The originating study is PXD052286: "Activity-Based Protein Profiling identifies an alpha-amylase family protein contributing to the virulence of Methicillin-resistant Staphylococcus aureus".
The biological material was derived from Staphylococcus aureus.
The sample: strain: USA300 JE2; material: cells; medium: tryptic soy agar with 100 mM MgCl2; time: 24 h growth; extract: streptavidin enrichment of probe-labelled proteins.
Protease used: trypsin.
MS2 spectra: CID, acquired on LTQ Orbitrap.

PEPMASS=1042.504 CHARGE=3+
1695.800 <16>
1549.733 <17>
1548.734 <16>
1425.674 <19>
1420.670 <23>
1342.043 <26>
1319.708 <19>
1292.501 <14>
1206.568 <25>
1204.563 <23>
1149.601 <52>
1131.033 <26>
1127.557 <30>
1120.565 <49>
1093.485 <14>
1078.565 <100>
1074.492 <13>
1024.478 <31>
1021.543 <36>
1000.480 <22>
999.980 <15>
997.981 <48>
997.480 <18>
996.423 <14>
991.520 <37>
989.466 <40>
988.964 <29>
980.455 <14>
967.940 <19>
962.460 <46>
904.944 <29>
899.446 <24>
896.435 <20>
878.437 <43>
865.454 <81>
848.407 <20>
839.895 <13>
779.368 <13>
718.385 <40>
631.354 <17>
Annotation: y5 (631.354); y6 (718.385); y7 (865.454); b8 (899.446); b18(2+) (988.964); b18(2+)+i (989.466); y19(2+) (999.980); y19(2+)+i (1000.480); y9 (1021.543); b19(2+) (1024.478); y10 (1078.565); b10 (1127.557); b22(2+) (1131.033); y11 (1149.601); b23(2+) (1204.563); y13 (1319.708); b27(2+) (1425.674)
Proposed sequence: VKDDQEAIDIANDSEYGLAGGVFSQNITR - very likely, 90%
PTMs: none; Chemical formula: C133H209N37O50; Explained intensity: 53%; Backbone bonds with an ion: 10 of 28; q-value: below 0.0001; Protein match: Putative aldehyde dehydrogenase AldA (aldA, Q99X54); Protein's organism: Staphylococcus aureus; Neutral mass: 3124.490 Da